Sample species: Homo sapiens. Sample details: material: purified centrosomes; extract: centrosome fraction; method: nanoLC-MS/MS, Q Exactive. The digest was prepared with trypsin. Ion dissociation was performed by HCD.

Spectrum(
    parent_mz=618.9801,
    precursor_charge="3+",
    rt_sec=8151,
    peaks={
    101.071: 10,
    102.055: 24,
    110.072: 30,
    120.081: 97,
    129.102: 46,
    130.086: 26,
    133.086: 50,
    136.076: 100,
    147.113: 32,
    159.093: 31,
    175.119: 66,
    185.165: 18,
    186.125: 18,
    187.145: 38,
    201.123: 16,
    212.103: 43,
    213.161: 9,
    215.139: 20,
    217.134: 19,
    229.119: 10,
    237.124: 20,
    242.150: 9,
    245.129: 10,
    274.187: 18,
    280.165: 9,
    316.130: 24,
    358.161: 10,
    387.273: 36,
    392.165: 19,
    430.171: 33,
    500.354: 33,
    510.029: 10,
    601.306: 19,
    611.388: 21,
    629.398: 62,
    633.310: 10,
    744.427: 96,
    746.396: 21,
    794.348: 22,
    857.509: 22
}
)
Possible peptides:
1. WENVEEPNLDELLVR - 0.99
Mods: none
Chemical formula: C82H127N21O28
Calculated mass: 1853.9159 Da
Mass error: +1.4 ppm
Explained intensity: 39%
Cleavages seen: 9 of 14
Source protein: Centrosome-associated protein CEP250 (CEP250, Q9BV73)
Taxon: Homo sapiens
Observed mass: 1853.918 Da
Explained peaks: imm E at 102.055, imm W at 159.093, y1 at 175.119, y2 at 274.187, b2 at 316.130, internal-VEE at 358.161, y3 at 387.273, b3 at 430.171, y4 at 500.354, y5-H2O at 611.388, y5 at 629.398, y6 at 744.427, y7 at 857.509